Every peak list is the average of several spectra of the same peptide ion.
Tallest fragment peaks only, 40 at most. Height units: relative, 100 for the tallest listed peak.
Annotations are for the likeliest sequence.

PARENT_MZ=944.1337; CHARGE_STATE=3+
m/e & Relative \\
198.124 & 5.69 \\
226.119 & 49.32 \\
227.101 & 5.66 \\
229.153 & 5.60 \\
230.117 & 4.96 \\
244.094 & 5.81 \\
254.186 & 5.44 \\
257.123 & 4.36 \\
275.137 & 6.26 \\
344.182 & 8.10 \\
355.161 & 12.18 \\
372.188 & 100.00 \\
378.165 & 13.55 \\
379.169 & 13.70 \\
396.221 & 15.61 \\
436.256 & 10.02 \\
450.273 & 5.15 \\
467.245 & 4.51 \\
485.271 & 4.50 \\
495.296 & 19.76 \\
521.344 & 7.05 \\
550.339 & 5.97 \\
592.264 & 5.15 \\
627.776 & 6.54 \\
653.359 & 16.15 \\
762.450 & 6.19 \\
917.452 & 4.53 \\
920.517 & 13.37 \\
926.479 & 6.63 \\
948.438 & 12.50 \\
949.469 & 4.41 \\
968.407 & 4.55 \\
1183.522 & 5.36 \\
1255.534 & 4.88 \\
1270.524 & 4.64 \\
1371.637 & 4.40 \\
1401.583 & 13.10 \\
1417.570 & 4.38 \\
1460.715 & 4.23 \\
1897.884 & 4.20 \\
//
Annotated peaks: y2 = 275.137; y3 = 372.188; y4 = 485.271; y6 = 653.359; y9 = 920.517; b10 = 1183.522; y2-H2O = 257.123; y3-NH3 = 355.161; int PAVPA = 436.256
Top candidate: MPLEDFVGM[Oxidation]FAMPTLN[Deamidated]VPAVPAIPQQ (confidence 45%); alternatively M[Oxidation]PLEDFVGMFAMPTLN[Deamidated]VPAVPAIPQQ (confidence 15%)

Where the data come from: The sample under study is from Escherichia coli. Acquired with HCD fragmentation.